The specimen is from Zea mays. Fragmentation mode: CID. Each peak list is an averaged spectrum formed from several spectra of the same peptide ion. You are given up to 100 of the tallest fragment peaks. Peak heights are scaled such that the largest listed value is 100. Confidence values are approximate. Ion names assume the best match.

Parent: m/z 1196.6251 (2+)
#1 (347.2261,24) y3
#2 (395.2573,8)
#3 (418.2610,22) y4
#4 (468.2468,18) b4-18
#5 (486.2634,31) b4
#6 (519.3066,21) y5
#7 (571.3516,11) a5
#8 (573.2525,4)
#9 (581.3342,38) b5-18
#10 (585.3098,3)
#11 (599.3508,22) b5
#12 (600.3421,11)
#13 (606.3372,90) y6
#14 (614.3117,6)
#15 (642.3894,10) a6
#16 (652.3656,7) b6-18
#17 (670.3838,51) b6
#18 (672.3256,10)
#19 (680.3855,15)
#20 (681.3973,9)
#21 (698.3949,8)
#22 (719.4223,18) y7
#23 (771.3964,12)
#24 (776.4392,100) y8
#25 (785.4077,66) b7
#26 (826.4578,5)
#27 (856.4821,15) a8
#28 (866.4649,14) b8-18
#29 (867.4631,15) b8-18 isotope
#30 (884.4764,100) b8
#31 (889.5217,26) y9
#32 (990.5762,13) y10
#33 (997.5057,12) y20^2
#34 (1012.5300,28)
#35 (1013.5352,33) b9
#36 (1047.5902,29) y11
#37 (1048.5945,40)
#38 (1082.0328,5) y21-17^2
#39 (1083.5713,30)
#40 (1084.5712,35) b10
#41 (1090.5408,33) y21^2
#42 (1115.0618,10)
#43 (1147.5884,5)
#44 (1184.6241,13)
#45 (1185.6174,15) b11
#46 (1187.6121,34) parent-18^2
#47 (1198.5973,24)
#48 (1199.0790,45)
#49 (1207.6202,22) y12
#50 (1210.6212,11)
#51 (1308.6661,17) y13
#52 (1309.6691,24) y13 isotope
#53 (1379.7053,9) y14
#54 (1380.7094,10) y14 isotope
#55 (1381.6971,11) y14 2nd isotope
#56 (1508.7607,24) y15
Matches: {"VIWSLADVQ[+0.9840]ATC[+57.0215]GTLGLSTATVK": 0.99}
Molecular formula: C105H174N26O35S; Bond coverage: 19 of 22; Residues whose order the peaks leave open: V1-I2, T21-K23